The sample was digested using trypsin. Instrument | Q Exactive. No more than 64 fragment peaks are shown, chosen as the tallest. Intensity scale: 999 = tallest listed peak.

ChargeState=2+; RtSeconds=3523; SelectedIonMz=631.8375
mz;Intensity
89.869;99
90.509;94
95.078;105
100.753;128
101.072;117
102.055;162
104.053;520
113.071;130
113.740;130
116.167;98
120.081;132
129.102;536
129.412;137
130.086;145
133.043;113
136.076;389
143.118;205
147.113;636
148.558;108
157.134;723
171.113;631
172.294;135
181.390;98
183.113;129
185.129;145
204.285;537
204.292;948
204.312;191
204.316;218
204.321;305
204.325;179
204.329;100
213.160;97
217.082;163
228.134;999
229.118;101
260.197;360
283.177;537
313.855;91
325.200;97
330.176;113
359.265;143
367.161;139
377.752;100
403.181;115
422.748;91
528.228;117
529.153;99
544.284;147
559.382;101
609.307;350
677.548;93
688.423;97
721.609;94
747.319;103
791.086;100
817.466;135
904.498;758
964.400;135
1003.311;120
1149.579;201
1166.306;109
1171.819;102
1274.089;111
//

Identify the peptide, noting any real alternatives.
LGGMSEETVVLK
Certainty: 0.99

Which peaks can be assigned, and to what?
147.113 is y1; 260.197 is y2; 359.265 is y3; 559.382 is y5; 688.423 is y6; 817.466 is y7; 904.498 is y8; 1149.579 is y11; 171.113 is b2; 228.134 is b3; 129.102 is y1-H2O; 130.086 is y1-NH3; 143.118 is a2; 102.055 is immonium E; 104.053 is immonium M

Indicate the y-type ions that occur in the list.
y1, y2, y3, y5, y6, y7, y8 and y11.